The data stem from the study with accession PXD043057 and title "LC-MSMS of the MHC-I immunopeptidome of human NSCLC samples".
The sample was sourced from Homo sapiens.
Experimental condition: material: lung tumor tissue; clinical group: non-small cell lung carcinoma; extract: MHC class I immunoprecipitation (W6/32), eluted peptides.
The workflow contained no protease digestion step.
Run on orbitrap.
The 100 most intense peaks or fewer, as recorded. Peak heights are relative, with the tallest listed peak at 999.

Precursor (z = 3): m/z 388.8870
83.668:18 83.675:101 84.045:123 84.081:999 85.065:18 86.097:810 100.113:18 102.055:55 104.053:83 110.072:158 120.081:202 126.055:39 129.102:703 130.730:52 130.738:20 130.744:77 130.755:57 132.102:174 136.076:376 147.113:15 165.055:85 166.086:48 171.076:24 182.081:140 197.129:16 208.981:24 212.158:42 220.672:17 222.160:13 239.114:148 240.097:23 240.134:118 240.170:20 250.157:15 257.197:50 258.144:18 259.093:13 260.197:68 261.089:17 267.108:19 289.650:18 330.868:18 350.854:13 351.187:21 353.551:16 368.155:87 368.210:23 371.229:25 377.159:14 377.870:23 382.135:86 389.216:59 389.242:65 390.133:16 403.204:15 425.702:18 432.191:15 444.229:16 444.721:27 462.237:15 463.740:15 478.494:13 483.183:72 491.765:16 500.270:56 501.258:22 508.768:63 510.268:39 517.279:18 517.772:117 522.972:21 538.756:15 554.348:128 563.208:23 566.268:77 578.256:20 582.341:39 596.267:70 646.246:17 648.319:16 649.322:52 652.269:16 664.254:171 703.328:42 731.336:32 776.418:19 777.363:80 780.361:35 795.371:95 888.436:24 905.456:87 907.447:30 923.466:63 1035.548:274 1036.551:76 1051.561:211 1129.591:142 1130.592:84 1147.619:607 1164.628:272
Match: KKKMMEEKL (high, 99%)
Chemical formula: C50H93N13O14S2 | Monoisotopic mass: 1163.6406 Da | Taxon: Homo sapiens | Precursor neutral mass: 1163.639 Da
Ion assignments: 84.05 E-H2O immonium, 84.08 K-NH3 immonium, 86.10 L/I immonium, 102.06 E immonium, 104.05 M immonium, 129.10 b2^2, 132.10 y1, 240.17 b2-NH3, 250.16 b4-NH3^2, 257.20 b2, 260.20 y2, 371.23 y3-H2O, 390.13 internal MEE, 444.23 b7-H2O^2, 444.72 b7-NH3^2, 500.27 y4-H2O, 501.26 y4-NH3, 508.77 b8-NH3^2, 510.27 y8-NH3^2, 517.28 b8^2, 649.32 y5, 776.42 b6, 780.36 y6, 888.44 b7-NH3, 905.46 b7